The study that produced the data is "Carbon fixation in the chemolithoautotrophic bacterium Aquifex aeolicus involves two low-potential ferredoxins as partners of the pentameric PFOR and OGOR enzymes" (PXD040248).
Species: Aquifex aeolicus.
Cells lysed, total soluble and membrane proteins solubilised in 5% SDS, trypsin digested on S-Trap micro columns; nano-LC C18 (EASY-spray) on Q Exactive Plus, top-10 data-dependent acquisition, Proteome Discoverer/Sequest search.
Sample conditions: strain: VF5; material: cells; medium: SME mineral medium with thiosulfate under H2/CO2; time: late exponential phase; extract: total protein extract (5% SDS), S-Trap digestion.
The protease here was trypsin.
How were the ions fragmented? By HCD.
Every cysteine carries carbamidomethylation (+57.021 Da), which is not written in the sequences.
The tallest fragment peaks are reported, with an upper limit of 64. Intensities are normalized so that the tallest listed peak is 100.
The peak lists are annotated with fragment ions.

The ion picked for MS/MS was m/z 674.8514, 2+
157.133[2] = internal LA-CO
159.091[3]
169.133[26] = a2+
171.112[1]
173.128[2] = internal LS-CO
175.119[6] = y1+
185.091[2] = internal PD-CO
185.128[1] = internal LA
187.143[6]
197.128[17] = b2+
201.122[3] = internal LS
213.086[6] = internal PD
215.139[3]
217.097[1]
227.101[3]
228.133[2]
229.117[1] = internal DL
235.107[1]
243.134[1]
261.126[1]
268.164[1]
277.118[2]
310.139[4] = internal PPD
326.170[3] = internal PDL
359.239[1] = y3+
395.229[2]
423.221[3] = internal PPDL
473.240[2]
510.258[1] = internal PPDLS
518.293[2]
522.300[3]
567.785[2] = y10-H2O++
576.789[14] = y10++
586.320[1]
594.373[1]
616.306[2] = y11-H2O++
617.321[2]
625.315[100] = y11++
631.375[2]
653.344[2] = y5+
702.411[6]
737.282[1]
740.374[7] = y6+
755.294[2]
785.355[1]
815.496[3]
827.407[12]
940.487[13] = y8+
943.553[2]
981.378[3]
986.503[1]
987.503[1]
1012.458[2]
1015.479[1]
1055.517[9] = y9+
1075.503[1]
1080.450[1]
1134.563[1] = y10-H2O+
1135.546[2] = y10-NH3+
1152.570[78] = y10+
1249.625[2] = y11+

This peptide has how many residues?
Peptide length = 12 residues.

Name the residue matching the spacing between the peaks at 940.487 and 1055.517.
Peak-to-peak difference 115.030; matches aspartate (D), residue mass 115.027.

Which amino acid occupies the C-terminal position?
It is arginine (R).

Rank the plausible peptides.
VPPDLSSMYLAR, probability 99%